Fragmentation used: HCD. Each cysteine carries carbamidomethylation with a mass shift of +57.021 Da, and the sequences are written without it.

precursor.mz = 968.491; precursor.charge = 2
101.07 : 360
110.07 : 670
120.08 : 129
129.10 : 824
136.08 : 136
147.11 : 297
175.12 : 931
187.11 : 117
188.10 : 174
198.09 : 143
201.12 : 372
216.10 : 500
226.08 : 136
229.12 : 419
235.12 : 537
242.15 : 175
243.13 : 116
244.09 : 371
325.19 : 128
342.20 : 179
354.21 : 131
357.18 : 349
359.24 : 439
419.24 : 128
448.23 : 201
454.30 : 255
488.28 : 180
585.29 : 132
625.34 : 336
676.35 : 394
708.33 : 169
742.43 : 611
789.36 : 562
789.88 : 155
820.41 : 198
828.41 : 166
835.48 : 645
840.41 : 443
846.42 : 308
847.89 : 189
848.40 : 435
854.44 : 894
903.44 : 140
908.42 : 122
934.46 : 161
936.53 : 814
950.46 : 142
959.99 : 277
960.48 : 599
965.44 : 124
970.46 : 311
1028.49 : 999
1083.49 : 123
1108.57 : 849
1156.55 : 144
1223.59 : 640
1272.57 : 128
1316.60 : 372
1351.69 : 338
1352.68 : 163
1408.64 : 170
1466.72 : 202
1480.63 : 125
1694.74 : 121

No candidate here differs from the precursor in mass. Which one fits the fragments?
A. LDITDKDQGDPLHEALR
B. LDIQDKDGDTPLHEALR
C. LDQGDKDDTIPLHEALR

B
For the b and y ions, the match counts are 8 for A, 16 for B and 8 for C.

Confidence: 0.99
Peak identities: 175.12 is y1 | 359.24 is y3 | 488.28 is y4 | 625.34 is y5 | 835.48 is y7 | 936.53 is y8 | 1108.57 is y10 | 1223.59 is y11 | 1351.69 is y12 | 676.35 is y12++ | 1466.72 is y13 | 854.44 is y15++ | 229.12 is b2 | 342.20 is b3 | 585.29 is b5 | 828.41 is b7 | 903.44 is y16-NH3++ | 1083.49 is b10-H2O | 201.12 is a2 | 959.99 is p-NH3++ | 216.10 is int QD-CO | 242.15 is int IQ | 244.09 is int QD | 357.18 is int DIQ | 101.07 is imm(Q) | 110.07 is imm(H) | 960.48 is p-NH3++ iso1